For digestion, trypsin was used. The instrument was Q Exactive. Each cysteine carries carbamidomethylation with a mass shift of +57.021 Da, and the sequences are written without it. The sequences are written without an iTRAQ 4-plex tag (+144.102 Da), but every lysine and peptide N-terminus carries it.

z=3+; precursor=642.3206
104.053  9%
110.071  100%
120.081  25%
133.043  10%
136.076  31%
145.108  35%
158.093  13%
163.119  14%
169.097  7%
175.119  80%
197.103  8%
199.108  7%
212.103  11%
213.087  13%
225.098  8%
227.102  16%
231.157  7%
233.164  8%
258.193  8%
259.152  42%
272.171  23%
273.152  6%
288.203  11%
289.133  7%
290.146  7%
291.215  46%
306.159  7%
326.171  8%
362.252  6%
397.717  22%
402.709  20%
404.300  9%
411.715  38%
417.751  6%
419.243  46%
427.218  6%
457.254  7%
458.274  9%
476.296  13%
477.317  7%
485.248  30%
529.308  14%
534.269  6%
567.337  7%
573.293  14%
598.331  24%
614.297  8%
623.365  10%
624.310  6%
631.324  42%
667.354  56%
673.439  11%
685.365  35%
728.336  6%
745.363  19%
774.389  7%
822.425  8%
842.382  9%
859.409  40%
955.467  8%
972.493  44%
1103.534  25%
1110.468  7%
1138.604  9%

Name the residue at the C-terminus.
R, arginine.

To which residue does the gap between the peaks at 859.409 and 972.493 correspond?
Gap 113.084: leucine or isoleucine (L/I), residue mass 113.084.

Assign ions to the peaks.
y1 +R = 175.119, y2 +M = 306.159, y3 +I = 419.243, y4 +D = 534.269, y5 +P = 631.324, y6 +N = 745.363, y7 +N = 859.409, y8 +L = 972.493, y9 +M = 1103.534, b1 +N = 259.152, b3 +PE = 485.248, b4 +I = 598.331, b5 +S = 685.365, b6 +H = 822.425, b6(2+) = 411.715, y1-NH3 = 158.093, y2-NH3 = 289.133, y5-NH3 = 614.297, y6-NH3 = 728.336, y7-NH3 = 842.382, y8-NH3 = 955.467, b5-H2O = 667.354, b6-H2O(2+) = 402.709, a1 = 231.157, a3 = 457.254, int(SH-CO) = 197.103, int(PE-CO) = 199.108, int(NP) = 212.103, int(PD) = 213.087, int(SH) = 225.098, int(PE) = 227.102, int(PDI) = 326.171, int(PEIS) = 427.218, imm(M) = 104.053, imm(H) = 110.071, whole tag = 145.108

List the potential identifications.
NPEISHMLNNPDIMR
Confidence in the match: 0.99

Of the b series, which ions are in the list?
b1, b3, b4, b5 and b6.

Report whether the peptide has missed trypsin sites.
None present.